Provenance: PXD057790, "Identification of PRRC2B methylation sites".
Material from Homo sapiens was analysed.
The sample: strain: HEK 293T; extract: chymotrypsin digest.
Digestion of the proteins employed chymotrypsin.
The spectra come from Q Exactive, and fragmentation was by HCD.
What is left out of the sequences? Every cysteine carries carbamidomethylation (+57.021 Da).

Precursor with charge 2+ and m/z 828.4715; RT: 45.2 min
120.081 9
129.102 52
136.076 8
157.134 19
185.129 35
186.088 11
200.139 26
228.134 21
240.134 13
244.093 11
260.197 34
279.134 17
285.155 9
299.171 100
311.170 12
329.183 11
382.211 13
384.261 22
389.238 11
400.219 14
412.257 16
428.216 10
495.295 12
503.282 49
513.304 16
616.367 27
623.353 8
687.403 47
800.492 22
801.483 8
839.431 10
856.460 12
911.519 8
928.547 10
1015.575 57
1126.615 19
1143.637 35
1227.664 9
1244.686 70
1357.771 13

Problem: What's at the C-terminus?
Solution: Leucine or isoleucine (L/I).

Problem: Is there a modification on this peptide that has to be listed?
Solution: Nope.

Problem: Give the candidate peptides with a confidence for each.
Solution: LANLTQSQIALNEKL, secure

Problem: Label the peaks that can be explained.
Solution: {"a2+": 157.134, "b2+": 185.129, "internal-AN": 186.088, "internal-NL-CO": 200.139, "internal-NL": 228.134, "internal-NE": 244.093, "y2+": 260.197, "b3+": 299.171, "internal-NLT-H2O": 311.170, "internal-NLT": 329.183, "a4+": 384.261, "y3+": 389.238, "internal-ANLT": 400.219, "b4+": 412.257, "internal-ALNE": 428.216, "b5-H2O+": 495.295, "y4+": 503.282, "b5+": 513.304, "y5+": 616.367, "b6-H2O+": 623.353, "y6+": 687.403, "y7+": 800.492, "b8-NH3+": 839.431, "b8+": 856.460, "y8-NH3+": 911.519, "y8+": 928.547, "y9+": 1015.575, "y10-NH3+": 1126.615, "y10+": 1143.637, "y11-NH3+": 1227.664, "y11+": 1244.686, "y12+": 1357.771}

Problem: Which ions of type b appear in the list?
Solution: b2, b3, b4, b5 and b8.

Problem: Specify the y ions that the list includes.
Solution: y2, y3, y4, y5, y6, y7, y8, y9, y10, y11 and y12.